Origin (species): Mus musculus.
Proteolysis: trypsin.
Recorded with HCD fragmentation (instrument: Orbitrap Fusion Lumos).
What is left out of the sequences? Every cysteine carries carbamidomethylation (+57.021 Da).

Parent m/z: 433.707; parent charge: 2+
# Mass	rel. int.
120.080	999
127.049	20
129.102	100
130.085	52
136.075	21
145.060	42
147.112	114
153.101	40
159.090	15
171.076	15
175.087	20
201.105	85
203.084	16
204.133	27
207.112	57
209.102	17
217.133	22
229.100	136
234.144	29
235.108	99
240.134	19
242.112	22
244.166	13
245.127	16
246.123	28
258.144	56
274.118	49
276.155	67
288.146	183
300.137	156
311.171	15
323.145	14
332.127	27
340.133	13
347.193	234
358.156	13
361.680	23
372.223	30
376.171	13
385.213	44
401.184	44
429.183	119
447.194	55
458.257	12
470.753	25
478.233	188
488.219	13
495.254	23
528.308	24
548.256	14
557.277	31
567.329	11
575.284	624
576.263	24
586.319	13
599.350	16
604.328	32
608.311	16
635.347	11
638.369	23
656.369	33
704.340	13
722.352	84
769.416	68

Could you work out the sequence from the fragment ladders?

Precursor neutral mass is 865.399 Da (m/z 433.707, charge state 2+).

y series read C-terminus first; origin at water plus a proton (19.018):
y1 147.112: +128.094 = K
y2 276.155: +129.043 = E
y3 347.193: +71.038 = A
y4 478.233: +131.040 = M
y5 575.284: +97.051 = P
y6 722.352: +147.068 = F
Whole peptide (MH+) minus the last y ion: 144.05 = a gap that may be G + S (this step gives no order)

Sequence with mass gaps: (144.05 Da)FPMAEK.

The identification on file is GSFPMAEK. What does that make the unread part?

144.05 = GS (calculated 144.053)
Calculated mass 865.400 Da; observed 865.399 Da.

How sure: 0.99
Fragment matches: 120.080 is immonium F, 575.284 is y5, 347.193 is y3, 478.233 is y4, 288.146 is y5^2+, 300.137 is internal PMA, 229.100 is internal PM, 147.112 is y1, 129.102 is y1-18, 235.108 is internal SF, 201.105 is internal PM-28, 722.352 is y6, 276.155 is y2, 207.112 is internal SF-28, 258.144 is y2-18, 130.085 is y1-17, 274.118 is b3-18, 145.060 is b2, 557.277 is y5-18, 332.127 is internal MAE, 361.680 is y6^2+, 217.133 is internal FP-28, 127.049 is b2-18, 203.084 is internal MA, 245.127 is internal FP, 704.340 is y6-18, 376.171 is internal FPM